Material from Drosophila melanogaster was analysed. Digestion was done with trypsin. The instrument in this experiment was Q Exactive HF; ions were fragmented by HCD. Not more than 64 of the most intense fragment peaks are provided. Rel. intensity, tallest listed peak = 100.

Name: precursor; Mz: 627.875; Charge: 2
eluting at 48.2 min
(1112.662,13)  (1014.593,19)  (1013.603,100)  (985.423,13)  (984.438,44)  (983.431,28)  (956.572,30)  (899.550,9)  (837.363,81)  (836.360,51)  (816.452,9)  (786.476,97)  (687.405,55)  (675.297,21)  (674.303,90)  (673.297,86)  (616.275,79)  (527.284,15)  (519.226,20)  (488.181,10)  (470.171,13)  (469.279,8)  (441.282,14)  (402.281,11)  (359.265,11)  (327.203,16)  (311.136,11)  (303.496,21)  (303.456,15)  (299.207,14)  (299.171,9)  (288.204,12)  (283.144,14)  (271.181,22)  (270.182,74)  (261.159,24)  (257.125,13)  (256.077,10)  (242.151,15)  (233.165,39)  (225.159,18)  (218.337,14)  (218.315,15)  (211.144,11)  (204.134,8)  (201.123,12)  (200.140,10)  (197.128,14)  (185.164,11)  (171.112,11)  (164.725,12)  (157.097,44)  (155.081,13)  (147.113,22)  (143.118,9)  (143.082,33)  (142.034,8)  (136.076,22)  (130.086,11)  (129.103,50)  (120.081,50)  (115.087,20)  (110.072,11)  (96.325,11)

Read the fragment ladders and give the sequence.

The precursor ion (m/z 627.875, charge 2+) has a neutral mass of 1253.735 Da.

y series read C-terminus first; origin at water plus a proton (19.018):
y1 147.113: +128.095 = K
y3 359.265: +212.152 = maybe L/I + V; order not shown
y ion 687.405: +328.140 = a gap, not read here
y ion 786.476: +99.071 = V
y ion 899.550: +113.074 = L/I
y ion 956.572: +57.022 = G
y ion 1013.603: +57.031 = G
y ion 1112.662: +99.059 = V
Beyond the last y ion, up to the whole peptide (MH+): 142.08 = perhaps A + A

b series, reading in from the N-terminus, initial value a proton (1.007):
b2 143.082: +142.075 = perhaps A + A
b3 242.151: +99.069 = V
b4 299.171: +57.020 = G
b6 469.279: +170.108 = maybe A + V, or G + L/I; order not shown

From these steps alone: [142.075]VGGLV[328.140][212.152]K. L = Leu or Ile.

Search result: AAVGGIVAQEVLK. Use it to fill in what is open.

142.075 = AA (calculated 142.074)
328.140 = AQE (calculated 328.138)
212.152 = VL (calculated 212.152)
Total: 1253.734 Da calculated, 1253.735 Da from the precursor.

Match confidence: very strong, 99%
Peak assignments:
147.113 → y1+
359.265 → y3+
687.405 → y6+
786.476 → y7+
899.550 → y8+
956.572 → y9+
1013.603 → y10+
1112.662 → y11+
143.082 → b2+
242.151 → b3+
299.171 → b4+
469.279 → b6+
129.103 → y1-H2O+
130.086 → y1-NH3+
441.282 → y8-H2O++
115.087 → a2+
270.182 → internal-GIV
327.203 → internal-VGGI